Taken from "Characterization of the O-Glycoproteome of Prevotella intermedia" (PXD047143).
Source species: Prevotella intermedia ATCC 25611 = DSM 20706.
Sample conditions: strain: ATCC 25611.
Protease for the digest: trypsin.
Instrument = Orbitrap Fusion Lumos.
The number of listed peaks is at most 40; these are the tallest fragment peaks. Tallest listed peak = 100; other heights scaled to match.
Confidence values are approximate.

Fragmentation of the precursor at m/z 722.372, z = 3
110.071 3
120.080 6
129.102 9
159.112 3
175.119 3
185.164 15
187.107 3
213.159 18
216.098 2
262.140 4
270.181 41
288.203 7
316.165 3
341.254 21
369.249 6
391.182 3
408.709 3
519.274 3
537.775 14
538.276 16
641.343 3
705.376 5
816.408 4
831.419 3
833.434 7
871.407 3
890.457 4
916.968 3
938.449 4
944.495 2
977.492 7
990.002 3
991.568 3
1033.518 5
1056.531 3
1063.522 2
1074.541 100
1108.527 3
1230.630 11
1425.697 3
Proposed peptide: VSFVAHVGFLGW[+31.9898]QSVKEDK
Reliability: 90%
Alternatives: none
PTMs: dioxidation on W12
Monoisotopic mass: 2164.0953 Da
Share of listed intensity explained: 21%
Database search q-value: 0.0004
Order not fixed by the main ion series: F3-A5, G8-F9, G11-W12, S14-V15, D18-K19
Marked peaks: 129.102 is y1-H2O, 833.434 is y7, 120.080 is imm(F), 1033.518 is y18^2, 705.376 is y6, 816.408 is y7-NH3, 262.140 is y2, 316.165 is b3-H2O, 831.419 is y14^2, 110.071 is imm(H), 391.182 is y3, 1425.697 is y12, 187.107 is b2, 408.709 is y7-NH3^2, 641.343 is b6, 1108.527 is y9, 519.274 is y4, 159.112 is a2, 990.002 is y17^2, 944.495 is b9